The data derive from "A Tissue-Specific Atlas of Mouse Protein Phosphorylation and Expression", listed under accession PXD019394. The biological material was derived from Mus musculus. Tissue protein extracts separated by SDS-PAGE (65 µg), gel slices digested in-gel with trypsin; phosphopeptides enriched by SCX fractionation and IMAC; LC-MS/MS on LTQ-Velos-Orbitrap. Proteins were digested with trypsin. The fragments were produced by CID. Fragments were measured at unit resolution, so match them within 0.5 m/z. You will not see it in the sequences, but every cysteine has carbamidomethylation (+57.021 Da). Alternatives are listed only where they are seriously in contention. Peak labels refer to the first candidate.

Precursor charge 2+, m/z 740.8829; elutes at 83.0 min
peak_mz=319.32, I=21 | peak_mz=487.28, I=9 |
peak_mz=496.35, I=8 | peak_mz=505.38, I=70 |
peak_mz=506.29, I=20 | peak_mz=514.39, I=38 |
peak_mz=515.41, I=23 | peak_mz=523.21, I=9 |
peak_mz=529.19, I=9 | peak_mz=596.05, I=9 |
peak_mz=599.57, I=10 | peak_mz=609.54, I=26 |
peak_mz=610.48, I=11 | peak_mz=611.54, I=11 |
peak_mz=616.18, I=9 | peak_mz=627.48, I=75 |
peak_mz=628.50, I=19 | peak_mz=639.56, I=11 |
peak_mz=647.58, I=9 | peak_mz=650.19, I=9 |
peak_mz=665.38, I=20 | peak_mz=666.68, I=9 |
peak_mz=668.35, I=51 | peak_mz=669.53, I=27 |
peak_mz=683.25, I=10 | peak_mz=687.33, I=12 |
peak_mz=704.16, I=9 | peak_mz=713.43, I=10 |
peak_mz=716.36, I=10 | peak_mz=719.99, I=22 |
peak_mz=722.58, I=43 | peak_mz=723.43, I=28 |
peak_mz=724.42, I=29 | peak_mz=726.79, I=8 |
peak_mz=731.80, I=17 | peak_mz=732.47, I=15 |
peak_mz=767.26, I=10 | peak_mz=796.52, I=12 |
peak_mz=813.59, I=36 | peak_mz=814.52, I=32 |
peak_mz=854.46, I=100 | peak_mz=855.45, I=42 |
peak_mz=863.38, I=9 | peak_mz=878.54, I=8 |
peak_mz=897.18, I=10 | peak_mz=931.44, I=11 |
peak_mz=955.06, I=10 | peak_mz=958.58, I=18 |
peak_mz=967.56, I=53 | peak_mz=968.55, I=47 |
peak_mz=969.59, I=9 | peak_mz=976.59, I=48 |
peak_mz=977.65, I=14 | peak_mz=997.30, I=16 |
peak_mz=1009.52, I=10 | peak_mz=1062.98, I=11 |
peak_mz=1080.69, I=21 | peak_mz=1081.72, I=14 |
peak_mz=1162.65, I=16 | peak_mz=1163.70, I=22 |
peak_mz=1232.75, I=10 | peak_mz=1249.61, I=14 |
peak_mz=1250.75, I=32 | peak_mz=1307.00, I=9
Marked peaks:
y(3) +SGR 319.32
y(4) +W 505.38
y(5) +Y 668.35
y(6) +W 854.46
y(7) +L 967.56
y(8) +L 1080.69
b(5) 514.39
b(6) +L 627.48
b(7) +W 813.59
b(8) +Y 976.59
b(9) +W 1162.65
b(10) +S 1249.61
b(5)-H2O 496.35
b(6)-H2O 609.54
b(8)-H2O 958.58
y(4) isotope 506.29
b(6)-H2O isotope 610.48
b(6) isotope 628.50
y(5) isotope 669.53
y(6) isotope 855.45
b(8) isotope 977.65
y(8) isotope 1081.72
Candidates, best first:
1) DATLLLWYWSGR: 0.99
Intensity explained: 54% | Backbone bonds with an ion: 7 of 11 | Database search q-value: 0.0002 | Protein match: Neurobeachin (Nbea, Q9EPN1) | Order taken from the database: D1-L4, G11-R12